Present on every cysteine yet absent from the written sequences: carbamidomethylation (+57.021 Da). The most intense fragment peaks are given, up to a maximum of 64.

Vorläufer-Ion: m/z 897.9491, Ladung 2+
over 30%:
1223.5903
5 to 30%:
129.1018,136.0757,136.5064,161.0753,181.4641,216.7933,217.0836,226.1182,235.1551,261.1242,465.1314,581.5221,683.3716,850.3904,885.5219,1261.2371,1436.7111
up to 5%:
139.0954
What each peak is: Y immonium 136.0757, internal PY 261.1242, y8 850.3904, y11 1223.5903, y13 1436.7111
What it could be:
- SGTLNVPYIVGMGEAMR (possible)
Precursor neutral mass: 1793.884 Da

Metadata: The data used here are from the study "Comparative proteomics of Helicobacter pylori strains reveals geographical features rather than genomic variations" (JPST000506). The protein sample was treated with trypsin for digestion.